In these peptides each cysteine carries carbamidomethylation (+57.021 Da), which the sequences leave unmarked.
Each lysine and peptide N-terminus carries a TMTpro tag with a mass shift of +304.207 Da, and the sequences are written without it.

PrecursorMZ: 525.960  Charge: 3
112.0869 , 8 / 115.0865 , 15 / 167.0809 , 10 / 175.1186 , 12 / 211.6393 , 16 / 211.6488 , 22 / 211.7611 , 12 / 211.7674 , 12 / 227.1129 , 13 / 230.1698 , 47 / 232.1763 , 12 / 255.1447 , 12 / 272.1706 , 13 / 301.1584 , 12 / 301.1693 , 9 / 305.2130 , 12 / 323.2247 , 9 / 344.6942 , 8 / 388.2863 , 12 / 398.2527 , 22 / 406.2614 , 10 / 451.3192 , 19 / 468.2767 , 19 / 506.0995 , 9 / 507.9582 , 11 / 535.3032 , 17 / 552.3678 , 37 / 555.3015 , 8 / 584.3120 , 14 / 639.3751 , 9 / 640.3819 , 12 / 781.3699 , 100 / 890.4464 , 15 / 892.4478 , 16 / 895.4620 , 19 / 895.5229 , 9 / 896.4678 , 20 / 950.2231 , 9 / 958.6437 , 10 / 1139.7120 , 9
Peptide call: TEMDSRTK
Chance of being right: 0.99
Competing matches: -
Modifications: only the fixed ones | Explained intensity: 34% | Bond coverage: 5 of 7 | From protein: SH3 domain-containing kinase-binding protein 1 (SH3KBP1, Q96B97) | Position in protein: 260-267 | Taxon: Homo sapiens | Neutral mass: 1574.858 Da
Peaks accounted for: 112.0869 (imm R-17) | 305.2130 (tag ion) | 398.2527 (y4(2+)) | 406.2614 (b1) | 451.3192 (y1) | 535.3032 (b2) | 552.3678 (y2) | 781.3699 (b4)

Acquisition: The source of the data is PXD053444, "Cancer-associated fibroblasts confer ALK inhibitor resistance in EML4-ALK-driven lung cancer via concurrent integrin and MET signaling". The sample was prepared from Homo sapiens. Experimental condition: run type: fraction series; extract: whole proteome (no phospho-enrichment); tmt channels: vehicle (DMSO) or ALK inhibitor (AL1), monoculture or coculture with fibroblasts, 4 replicates each; fraction: 11. The peptides result from digestion with trypsin. How were the spectra acquired? On Q Exactive, using HCD.